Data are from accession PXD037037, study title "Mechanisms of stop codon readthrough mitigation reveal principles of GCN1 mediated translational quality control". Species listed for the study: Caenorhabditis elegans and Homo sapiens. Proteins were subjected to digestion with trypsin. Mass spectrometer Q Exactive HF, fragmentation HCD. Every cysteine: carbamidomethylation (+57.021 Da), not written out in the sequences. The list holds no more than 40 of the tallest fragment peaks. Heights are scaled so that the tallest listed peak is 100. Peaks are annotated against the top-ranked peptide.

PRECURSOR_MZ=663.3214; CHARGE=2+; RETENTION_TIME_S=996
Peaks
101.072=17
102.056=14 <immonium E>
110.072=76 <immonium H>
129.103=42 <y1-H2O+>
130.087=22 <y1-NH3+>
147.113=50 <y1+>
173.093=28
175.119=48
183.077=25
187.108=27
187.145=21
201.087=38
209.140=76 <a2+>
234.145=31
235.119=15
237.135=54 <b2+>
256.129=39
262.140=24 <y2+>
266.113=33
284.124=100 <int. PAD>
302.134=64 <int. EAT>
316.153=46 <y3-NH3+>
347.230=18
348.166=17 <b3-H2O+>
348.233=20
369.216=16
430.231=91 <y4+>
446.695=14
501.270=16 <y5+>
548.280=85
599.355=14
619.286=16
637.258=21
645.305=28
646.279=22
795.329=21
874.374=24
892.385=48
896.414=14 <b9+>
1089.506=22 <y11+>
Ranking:
1. HVEATESAAPADK - very likely
Elemental formula: C55H88N16O22 | Calculated mass: 1324.6259 Da | Share of listed intensity explained: 52% | Backbone bonds with an ion: 5 of 12 | Taxon: Caenorhabditis elegans | Precursor neutral mass: 1324.628 Da